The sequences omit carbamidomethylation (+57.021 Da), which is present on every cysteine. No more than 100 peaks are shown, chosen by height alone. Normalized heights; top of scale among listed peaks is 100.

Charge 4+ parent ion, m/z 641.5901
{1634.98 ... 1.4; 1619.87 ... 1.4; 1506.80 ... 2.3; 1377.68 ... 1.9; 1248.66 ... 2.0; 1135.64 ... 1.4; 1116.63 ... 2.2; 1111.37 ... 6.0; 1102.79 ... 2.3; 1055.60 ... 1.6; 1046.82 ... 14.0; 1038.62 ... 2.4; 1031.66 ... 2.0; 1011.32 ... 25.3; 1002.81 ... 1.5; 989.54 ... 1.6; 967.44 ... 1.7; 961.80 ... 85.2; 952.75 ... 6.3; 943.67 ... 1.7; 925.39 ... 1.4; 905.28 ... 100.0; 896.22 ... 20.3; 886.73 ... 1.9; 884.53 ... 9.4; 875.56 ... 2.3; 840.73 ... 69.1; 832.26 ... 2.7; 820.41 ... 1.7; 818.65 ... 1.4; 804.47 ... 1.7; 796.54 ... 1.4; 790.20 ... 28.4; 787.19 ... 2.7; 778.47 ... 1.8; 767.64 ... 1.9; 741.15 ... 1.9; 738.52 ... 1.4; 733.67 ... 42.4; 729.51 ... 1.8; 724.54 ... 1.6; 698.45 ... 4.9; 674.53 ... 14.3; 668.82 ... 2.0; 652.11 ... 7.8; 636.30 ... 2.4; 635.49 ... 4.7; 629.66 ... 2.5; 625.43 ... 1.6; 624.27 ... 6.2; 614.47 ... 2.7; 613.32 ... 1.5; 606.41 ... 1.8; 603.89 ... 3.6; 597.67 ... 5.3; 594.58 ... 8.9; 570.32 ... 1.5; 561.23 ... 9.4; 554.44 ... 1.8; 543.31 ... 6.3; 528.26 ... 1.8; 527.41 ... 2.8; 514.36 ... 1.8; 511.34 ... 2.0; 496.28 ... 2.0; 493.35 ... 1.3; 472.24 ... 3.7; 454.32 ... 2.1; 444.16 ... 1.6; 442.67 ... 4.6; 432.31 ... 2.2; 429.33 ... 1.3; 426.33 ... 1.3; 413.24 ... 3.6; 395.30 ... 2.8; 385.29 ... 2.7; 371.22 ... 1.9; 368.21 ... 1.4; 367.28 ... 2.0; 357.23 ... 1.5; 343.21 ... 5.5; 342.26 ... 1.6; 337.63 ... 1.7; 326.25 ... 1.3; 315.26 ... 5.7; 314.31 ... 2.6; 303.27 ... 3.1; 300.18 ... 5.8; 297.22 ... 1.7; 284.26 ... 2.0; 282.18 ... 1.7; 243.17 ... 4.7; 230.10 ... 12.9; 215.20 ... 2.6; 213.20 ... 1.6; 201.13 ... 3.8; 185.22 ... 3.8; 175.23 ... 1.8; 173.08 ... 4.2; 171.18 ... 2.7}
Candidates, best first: {"DGGLEAVIETLYDRFPIIEEKR": "very high, 99%"}
Modifications: none
Theoretical neutral mass: 2562.3330 Da
Precursor mass error: -0.7 ppm
Backbone bonds with an ion: 15 of 21
Observed mass: 2562.331 Da
Fragment matches: b2 (173.08), b3 (230.10), y2 (303.27), b4 (343.21), y3 (432.31), b5-H2O (454.32), b5 (472.24), y4 (561.23), y9(2+) (594.58), b7-H2O (624.27), b7-H2O M+1 (625.43), y10(2+) (652.11), y5 or y16(3+) (674.53), y11(2+) (733.67), y12(2+) (790.20), y13(2+) or b15(2+) (840.73), y7 (884.53), y14-H2O(2+) (896.22), y14(2+) (905.28), y15-H2O(2+) (952.75), y15(2+) (961.80), y16(2+) (1011.32), y17(2+) (1046.82), y18(2+) (1111.37)

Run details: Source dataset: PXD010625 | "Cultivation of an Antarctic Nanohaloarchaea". Conditions of this sample: run type: fraction series; organism: Candidatus Nanohaloarchaeum antarcticus with Halorubrum lacusprofundi (enrichment co-culture); material: cells (whole cell protein extract); extract: SDS-PAGE gel slice, in-gel trypsin digest; fraction: gel slice below 52 kDa. The digesting enzyme was trypsin. The instrument was Orbitrap Fusion Lumos. MS2 resolution: low (0.5 m/z tolerance).